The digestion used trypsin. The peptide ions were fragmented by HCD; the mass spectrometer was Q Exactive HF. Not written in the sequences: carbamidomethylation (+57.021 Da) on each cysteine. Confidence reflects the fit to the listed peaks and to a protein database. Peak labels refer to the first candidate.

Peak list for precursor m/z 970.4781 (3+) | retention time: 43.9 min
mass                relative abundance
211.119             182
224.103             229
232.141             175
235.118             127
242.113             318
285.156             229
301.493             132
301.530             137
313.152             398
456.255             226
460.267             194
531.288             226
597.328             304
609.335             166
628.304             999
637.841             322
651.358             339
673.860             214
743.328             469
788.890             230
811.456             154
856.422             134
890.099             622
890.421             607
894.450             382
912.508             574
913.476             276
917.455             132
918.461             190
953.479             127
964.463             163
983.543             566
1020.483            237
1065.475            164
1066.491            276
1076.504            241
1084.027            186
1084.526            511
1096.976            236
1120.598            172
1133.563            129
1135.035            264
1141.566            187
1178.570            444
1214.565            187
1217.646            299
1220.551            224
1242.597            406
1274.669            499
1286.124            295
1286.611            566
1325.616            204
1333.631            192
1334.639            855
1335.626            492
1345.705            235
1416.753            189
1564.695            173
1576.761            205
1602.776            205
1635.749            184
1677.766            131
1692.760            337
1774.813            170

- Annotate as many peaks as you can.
  y3 +WVR at 460.267; y4 +H at 597.328; y6 +TL at 811.456; y7 +T at 912.508; y8 +A at 983.543; y9 +H at 1120.598; y10 +P at 1217.646; y10^2 at 609.335; y11 +G at 1274.669; y11^2 at 637.841; y12 +A at 1345.705; y13 +A at 1416.753; y14 +C at 1576.761; y14^2 at 788.890; y17^2 +GSI at 917.455; y20^2 +IGY at 1084.027; y21^2 +D at 1141.566; b4 at 456.255; b6 +GN[Deamidated] at 628.304; b7 +D at 743.328; b8 +I at 856.422; b10 +GY at 1076.504; b12 +GS at 1220.551; b13 +I at 1333.631; b15 +CA at 1564.695; b16 +A at 1635.749; b17 +G at 1692.760; b2-NH3 at 211.119; precursor-H2O^3 at 964.463; int(PH) at 235.118

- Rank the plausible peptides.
  ARVEGN[Deamidated]DIGYGSICAAGPHATTLHWVR [98%]

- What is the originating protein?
  Xaa-Pro aminopeptidase (OGH68_18235, A0ABY6IHQ5), residues 260 to 286.

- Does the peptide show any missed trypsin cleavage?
  The sequence shows 1: after R2.

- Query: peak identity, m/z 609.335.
  The signal at m/z 609.335 corresponds to y10^2, namely the last 10 residues (PHATTLHWVR), charge 2+.

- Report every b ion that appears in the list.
  b4, b6, b7, b8, b10, b12, b13, b15, b16 and b17.